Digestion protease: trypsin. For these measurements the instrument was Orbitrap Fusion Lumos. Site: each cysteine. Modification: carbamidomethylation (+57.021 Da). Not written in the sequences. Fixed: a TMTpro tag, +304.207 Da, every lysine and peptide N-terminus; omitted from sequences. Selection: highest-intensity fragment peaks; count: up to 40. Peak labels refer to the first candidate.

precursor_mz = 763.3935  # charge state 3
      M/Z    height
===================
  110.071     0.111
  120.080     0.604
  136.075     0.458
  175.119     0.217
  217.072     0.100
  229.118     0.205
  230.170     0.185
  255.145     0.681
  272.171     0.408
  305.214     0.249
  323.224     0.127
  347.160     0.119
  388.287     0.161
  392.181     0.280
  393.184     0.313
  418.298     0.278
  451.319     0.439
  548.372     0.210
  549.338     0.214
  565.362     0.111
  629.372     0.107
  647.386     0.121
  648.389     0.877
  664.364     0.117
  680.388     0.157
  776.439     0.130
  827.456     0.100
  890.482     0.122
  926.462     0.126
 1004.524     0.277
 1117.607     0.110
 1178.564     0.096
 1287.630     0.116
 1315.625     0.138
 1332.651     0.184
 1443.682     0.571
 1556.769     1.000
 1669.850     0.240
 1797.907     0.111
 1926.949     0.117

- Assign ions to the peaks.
  imm. F at 120.080; y1 at 175.119; cleaved tag at 305.214; b1 at 418.298; b2 at 549.338; y5 at 629.372; b3 at 664.364; y6 at 776.439; y7 at 890.482; b5 at 926.462; y8 at 1004.524; y9 at 1117.607

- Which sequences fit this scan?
  LMN[Deamidated]DFSSALNNFQVVQR
Estimated probability: 0.99